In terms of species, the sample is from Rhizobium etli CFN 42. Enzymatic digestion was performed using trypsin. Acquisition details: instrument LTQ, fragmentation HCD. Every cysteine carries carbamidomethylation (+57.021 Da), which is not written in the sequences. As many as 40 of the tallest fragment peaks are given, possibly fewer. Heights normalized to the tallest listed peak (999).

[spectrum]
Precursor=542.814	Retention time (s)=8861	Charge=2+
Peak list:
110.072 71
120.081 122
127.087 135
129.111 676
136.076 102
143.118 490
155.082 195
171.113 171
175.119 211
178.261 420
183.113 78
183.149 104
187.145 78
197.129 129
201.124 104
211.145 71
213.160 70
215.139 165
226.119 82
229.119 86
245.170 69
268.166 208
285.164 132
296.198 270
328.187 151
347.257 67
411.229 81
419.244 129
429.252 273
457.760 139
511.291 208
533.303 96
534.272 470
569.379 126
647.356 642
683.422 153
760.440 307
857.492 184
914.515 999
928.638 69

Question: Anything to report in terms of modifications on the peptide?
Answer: Modifications to report: none.

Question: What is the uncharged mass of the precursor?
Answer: With 1.00728 as the proton mass, (m/z − 1.00728) × 2 = 1083.613 Da.

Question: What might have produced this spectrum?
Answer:
* AVGPLLDMLR (confidence 0.99)

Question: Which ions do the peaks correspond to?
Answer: [(914.515, "y8"), (647.356, "y5"), (143.118, "a2"), (534.272, "y4"), (760.440, "y6"), (429.252, "y7^2"), (175.119, "y1"), (268.166, "GPL internal"), (155.082, "GP internal"), (857.492, "y7"), (171.113, "b2"), (457.760, "y8^2"), (127.087, "GP-CO internal"), (419.244, "y3"), (183.149, "PL-CO internal"), (201.124, "LD-CO internal"), (229.119, "LD internal"), (211.145, "PL internal")]